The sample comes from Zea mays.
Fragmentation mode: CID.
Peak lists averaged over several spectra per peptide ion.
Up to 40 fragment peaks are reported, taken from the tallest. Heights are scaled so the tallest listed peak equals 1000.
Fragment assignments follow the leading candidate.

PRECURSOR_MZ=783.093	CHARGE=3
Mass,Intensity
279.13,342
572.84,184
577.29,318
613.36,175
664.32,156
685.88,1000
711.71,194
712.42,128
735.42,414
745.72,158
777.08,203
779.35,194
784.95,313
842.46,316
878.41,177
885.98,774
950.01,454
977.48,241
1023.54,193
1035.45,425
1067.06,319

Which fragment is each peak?
572.84: y10 2+, 577.29: b5, 613.36: y5, 664.32: b6, 685.88: y12 2+, 711.71: y19 3+, 712.42: y6, 735.42: y13 2+, 777.08: precursor-H2O 3+, 779.35: b7, 784.95: y14 2+, 842.46: y15 2+, 878.41: b8, 885.98: y16 2+, 950.01: y17 2+, 977.48: b9, 1023.54: y18 2+, 1067.06: y19 2+

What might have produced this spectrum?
{"LTSFQSDVVPEPVHVVPVIER": "high, 99%"}